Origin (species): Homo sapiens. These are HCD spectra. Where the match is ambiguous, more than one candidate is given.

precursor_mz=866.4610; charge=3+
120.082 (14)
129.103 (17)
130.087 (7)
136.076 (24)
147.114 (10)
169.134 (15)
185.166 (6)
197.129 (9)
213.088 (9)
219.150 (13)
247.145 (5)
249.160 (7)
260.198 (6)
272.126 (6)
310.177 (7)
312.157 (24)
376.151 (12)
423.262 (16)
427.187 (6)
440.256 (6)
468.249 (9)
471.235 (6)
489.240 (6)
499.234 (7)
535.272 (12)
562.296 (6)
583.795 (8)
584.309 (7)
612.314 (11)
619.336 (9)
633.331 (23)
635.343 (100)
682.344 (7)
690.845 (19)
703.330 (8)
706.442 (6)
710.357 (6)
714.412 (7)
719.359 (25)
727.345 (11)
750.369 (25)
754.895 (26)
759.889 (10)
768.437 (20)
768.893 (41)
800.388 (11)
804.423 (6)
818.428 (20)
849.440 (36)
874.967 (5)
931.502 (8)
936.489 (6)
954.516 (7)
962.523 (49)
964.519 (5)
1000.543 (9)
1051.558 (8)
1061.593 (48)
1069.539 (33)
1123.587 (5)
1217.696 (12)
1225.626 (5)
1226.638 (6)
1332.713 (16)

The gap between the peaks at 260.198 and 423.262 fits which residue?
Observed 163.064, residue mass 163.063, matched to tyrosine (Y).

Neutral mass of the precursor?
Applying (m/z − 1.00728) × 3 yields 2596.361 Da.

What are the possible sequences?
FVDHLDKVDPVDGVVLVDPDYLK, firm, 99%

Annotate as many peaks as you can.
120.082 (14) imm(F)
129.103 (17) y1-H2O
130.087 (7) y1-NH3
136.076 (24) imm(Y)
147.114 (10) y1
169.134 (15) int(PV-CO)
185.166 (6) unassigned
197.129 (9) int(PV)
213.088 (9) int(DP)
219.150 (13) a2
247.145 (5) b2
249.160 (7) unassigned
260.198 (6) y2
272.126 (6) int(VDG)
310.177 (7) unassigned
312.157 (24) int(VDP)
376.151 (12) int(PDY)
423.262 (16) y3
427.187 (6) int(DPVD)
440.256 (6) int(KVDP)
468.249 (9) int(PVDGV)
471.235 (6) a4
489.240 (6) int(PDYL)
499.234 (7) b4
535.272 (12) b9++
562.296 (6) unassigned
583.795 (8) b10++
584.309 (7) unassigned
612.314 (11) b5
619.336 (9) unassigned
633.331 (23) b11++
635.343 (100) y5
682.344 (7) unassigned
690.845 (19) b12++
703.330 (8) unassigned
706.442 (6) unassigned
710.357 (6) b13-H2O++
714.412 (7) unassigned
719.359 (25) b13++
727.345 (11) b6
750.369 (25) y6
754.895 (26) unassigned
759.889 (10) b14-H2O++
768.437 (20) unassigned
768.893 (41) b14++
800.388 (11) unassigned
804.423 (6) unassigned
818.428 (20) b15++
849.440 (36) y7
874.967 (5) b16++
931.502 (8) unassigned
936.489 (6) unassigned
954.516 (7) b8
962.523 (49) y8
964.519 (5) unassigned
1000.543 (9) unassigned
1051.558 (8) unassigned
1061.593 (48) y9
1069.539 (33) b9
1123.587 (5) unassigned
1217.696 (12) unassigned
1225.626 (5) unassigned
1226.638 (6) unassigned
1332.713 (16) y12